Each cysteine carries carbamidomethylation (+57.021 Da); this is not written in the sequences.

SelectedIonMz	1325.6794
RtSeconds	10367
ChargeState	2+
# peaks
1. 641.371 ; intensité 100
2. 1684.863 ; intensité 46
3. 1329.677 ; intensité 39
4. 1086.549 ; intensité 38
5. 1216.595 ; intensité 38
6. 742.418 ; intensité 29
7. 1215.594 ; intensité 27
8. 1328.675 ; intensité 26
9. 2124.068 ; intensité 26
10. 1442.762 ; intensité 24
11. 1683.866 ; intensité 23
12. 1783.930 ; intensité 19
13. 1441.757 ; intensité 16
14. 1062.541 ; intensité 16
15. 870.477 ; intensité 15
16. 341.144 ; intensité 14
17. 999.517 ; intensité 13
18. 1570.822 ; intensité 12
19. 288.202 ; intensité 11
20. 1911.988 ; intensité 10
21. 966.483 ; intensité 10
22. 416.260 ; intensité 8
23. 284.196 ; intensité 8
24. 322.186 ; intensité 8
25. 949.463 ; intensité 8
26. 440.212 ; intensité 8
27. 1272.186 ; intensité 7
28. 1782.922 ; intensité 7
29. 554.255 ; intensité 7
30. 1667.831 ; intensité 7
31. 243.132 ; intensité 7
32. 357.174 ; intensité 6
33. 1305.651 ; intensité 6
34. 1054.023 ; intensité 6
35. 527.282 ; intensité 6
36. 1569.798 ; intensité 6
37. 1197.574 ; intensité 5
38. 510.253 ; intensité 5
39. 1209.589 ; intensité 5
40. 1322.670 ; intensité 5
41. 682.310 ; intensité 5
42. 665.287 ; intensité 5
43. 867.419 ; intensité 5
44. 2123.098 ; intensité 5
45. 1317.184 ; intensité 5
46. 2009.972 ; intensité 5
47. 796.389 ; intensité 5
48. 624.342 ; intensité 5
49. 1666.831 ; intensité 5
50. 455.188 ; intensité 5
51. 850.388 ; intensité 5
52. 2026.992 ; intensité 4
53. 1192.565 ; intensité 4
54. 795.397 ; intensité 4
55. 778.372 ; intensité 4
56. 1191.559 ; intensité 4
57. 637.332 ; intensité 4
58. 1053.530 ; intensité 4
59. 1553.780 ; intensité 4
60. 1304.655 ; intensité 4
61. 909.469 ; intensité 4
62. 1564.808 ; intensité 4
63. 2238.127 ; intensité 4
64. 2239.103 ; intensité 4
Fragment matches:
mz,ion
288.202,y2 +LR
416.260,y3 +Q
1215.594,y10
1328.675,y11 +L
1441.757,y12 +L
1569.798,y13 +Q
1684.863,y14 +D
1783.930,y15 +V
1911.988,y16 +Q
284.196,b3 +GLL
867.419,b8
966.483,b9 +V
1209.589,b11 +DQ
1322.670,b12 +L
624.342,y5-H2O
1197.574,y10-H2O
1666.831,y14-H2O
1667.831,y14-NH3
850.388,b8-NH3
949.463,b9-NH3
1191.559,b11-H2O
1192.565,b11-NH3
1304.655,b12-H2O
341.144,int NPE
357.174,int EQV
440.212,int LDNP
1216.595,y10 M+1
1305.651,b12-H2O M+1
1329.677,y11 M+1
1442.762,y12 M+1
Best candidate: GLLDNPEQVDQLLQSEQTPEQLR
Conf.: 0.90
Modified residues: none; Theoretical neutral mass: 2649.3246 Da

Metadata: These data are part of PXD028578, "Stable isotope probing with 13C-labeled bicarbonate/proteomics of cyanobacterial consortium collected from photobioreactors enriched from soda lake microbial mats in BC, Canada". Conditions of this sample: organism: cyanobacterial consortium (Candidatus Phormidium alkaliphilum with heterotrophic bacteria); material: cell pellet; treatment: 13C-bicarbonate (2% 13C); setting: stirred photobioreactor, 16:8 h light:dark. Cleavage enzyme: trypsin. Instrument: Q Exactive, HCD.